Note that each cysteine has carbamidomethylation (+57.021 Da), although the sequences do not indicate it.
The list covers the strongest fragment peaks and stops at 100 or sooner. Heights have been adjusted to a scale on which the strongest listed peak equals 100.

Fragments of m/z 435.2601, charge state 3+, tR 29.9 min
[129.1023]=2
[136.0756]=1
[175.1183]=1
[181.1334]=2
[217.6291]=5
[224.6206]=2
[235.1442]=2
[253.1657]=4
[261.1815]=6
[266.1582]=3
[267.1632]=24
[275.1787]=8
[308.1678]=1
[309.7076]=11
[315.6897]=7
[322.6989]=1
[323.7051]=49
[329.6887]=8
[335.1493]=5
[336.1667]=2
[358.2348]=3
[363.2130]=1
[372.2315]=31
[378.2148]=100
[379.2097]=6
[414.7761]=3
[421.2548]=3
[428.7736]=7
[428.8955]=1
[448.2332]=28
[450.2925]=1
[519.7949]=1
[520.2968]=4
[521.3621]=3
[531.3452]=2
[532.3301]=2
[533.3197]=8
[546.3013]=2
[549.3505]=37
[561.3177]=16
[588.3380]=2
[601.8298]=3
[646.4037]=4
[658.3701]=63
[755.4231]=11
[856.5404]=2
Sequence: KHAVLPPIICR
P(correct): 99%
Elemental formula: C59H102N18O13S
Monoisotopic mass: 1302.7594 Da
Explained intensity: 78%
Backbone bonds with an ion: 8 of 10
Observed mass: 1302.758 Da
Residues whose order the peaks leave open: A3-L5
Peaks accounted for:
175.12	y1
335.15	y2
448.23	y3
224.62	y3++
561.32	y4
658.37	y5
329.69	y5++
755.42	y6
378.21	y6++
588.34	y10++
266.16	b2
549.35	b5
275.18	b5++
646.40	b6
323.71	b6++
372.23	b7++
856.54	b8
428.77	b8++
531.35	b5-H2O
421.25	internal HAVL

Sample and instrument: The sample: run type: standard. Fragment ions were generated by HCD. Origin: chemical peptide synthesis.